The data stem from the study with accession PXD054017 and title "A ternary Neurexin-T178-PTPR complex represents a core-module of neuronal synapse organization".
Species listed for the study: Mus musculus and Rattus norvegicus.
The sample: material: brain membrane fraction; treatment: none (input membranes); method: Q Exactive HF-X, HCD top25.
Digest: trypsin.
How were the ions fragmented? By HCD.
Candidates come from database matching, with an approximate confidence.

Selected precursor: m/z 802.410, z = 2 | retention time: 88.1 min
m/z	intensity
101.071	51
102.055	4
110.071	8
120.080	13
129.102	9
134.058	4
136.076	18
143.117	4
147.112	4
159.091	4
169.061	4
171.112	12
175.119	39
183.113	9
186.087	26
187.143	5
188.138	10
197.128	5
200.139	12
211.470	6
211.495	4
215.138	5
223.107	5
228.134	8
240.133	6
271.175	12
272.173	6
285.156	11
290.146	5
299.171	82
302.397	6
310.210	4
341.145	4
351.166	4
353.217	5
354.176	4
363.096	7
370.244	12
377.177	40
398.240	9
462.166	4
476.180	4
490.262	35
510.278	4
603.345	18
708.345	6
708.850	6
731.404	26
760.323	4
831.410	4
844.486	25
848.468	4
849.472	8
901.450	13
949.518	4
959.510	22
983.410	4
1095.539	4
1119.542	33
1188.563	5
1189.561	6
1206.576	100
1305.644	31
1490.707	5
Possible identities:
1. IGQVSC[Carbamidomethyl]DIQIISDR - secure
Modified residues: carbamidomethylation on C6 | Molecular formula: C66H114N20O24S | Explained intensity: 76% | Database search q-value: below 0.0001 | Precursor neutral mass: 1602.805 Da | Order taken from the database: I1-G2
What each peak is: 101.07 -> immonium Q, 143.12 -> a2, 171.11 -> b2, 175.12 -> y1, 186.09 -> int. GQ, 200.14 -> int. QV-CO, 228.13 -> int. QV, 271.18 -> a3, 285.16 -> int. GQV, 290.15 -> y2, 299.17 -> b3, 363.10 -> int. SC[Carbamidomethyl]D, 370.24 -> a4, 377.18 -> y3, 398.24 -> b4, 462.17 -> int. VSC[Carbamidomethyl]D, 476.18 -> int. SC[Carbamidomethyl]DI, 490.26 -> y4, 603.35 -> y5, 708.35 -> y12-H2O^2, 708.85 -> y12-H2O^2 13C, 731.40 -> y6, 760.32 -> b7, 844.49 -> y7, 959.51 -> y8, 1119.54 -> y9, 1188.56 -> y10-H2O, 1189.56 -> y10-H2O 13C, 1206.58 -> y10, 1305.64 -> y11